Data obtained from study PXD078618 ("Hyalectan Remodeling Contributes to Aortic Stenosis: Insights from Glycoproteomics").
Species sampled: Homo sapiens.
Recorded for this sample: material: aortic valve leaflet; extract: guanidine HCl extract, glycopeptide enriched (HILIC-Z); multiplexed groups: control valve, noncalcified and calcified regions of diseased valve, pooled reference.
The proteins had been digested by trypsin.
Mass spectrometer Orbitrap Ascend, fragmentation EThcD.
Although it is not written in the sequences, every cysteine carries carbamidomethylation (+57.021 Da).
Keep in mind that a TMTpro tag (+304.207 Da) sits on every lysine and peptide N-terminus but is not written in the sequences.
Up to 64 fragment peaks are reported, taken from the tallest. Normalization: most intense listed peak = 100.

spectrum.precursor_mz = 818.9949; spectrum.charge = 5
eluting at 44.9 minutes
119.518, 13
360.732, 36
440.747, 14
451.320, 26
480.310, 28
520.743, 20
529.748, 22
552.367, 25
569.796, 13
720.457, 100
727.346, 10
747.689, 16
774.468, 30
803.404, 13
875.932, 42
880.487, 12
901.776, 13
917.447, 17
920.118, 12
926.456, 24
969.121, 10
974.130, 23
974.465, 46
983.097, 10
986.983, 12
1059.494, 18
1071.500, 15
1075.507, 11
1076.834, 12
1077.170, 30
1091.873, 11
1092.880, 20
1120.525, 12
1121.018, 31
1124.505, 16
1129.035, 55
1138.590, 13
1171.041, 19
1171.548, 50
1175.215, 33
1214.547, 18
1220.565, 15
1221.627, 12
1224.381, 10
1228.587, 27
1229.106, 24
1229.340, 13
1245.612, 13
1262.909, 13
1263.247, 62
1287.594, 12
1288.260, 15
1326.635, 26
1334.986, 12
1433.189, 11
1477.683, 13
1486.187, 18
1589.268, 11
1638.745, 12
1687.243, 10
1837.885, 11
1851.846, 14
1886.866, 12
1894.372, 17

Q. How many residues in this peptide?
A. It contains 30 residues.

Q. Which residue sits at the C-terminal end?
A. Lysine, symbol K.

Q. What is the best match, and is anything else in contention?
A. ASCYNSALGCCSDGKTPSLDAEGSNCPATK
Confidence in the match: very high

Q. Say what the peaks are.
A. 451.320 (y1 +K), 552.367 (y2 +T), 720.457 (y4 +PA), 360.732 (y4++), 880.487 (y5 +C), 440.747 (y5++), 1138.590 (y8 +GSN), 569.796 (y8++), 727.346 (y11++ +DAE), 875.932 (y14++ +PSL), 926.456 (y15++ +T), 901.776 (y20+++), 974.130 (y22+++ +GC), 1228.587 (b9), 1120.525 (b15++), 1171.041 (b16++ +T), 480.310 (c2 +AS), 803.404 (c4 +CY), 917.447 (c5 +N), 1075.507 (c7 +SA), 1245.612 (c9 +LG), 1129.035 (c15++), 974.465 (y22+++ isotope), 1121.018 (b15++ isotope), 1171.548 (b16++ isotope)

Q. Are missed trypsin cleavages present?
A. Total missed: 1 (after K15).

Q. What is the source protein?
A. Agrin (AGRN, O00468), residues 1103 to 1132.

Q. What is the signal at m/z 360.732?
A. The peak at m/z 360.732 is the ion y4++, which here means the last 4 residues (PATK), charge 2+.

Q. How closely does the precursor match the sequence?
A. The deviation from the calculated m/z of 818.9937 is +1.4 ppm.